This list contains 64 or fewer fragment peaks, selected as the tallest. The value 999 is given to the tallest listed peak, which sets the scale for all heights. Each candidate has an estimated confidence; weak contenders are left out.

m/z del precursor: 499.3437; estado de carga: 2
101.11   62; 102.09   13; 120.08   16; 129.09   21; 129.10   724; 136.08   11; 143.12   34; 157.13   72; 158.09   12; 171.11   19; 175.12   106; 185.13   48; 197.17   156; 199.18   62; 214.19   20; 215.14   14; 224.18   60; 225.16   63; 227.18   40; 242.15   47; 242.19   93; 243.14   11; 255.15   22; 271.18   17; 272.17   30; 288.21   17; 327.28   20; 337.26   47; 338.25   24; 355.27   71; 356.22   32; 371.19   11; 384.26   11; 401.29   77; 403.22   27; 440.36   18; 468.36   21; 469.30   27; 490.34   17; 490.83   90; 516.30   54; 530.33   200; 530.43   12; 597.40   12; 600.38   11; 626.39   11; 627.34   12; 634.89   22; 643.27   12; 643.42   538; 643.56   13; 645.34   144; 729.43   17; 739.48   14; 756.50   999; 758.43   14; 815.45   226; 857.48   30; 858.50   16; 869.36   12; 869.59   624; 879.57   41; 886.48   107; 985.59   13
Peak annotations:
175.12  y1
288.21  y2
401.29  y3
530.33  y4
643.42  y5
756.50  y6
869.59  y7
242.19  b2
355.27  b3
468.36  b4
597.40  b5
158.09  y1-NH3
271.18  y2-NH3
384.26  y3-NH3
626.39  y5-NH3
739.48  y6-NH3
224.18  b2-H2O
225.16  b2-NH3
337.26  b3-H2O
101.11  a1
214.19  a2
327.28  a3
440.36  a4
490.34  precursor-H2O²⁺
490.83  precursor-NH3²⁺
199.18  int(LI-CO)
215.14  int(LE-CO)
227.18  int(LI)
243.14  int(LE)
356.22  int(ILE)
469.30  int(LILE)
Peptide call: KLILEILR
Probability correct: 0.99
Mods: none | Monoisotopic mass: 996.6696 Da | Matched intensity: 63% | Bond coverage: 7 of 7 | Order taken from the database: none

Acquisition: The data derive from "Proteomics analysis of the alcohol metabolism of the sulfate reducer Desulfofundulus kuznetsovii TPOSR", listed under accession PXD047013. The origin of the sample is Desulfofundulus sp. TPOSR. Conditions of this sample: strain: TPOSR (DSM 110707); genome: GCF_011393055.1; material: cells; treatment: lactate (20 mM) as electron donor; time: mid-exponential phase. The protein sample was treated with trypsin for digestion. The instrument was Orbitrap Exploris 480, and the fragmentation method was HCD.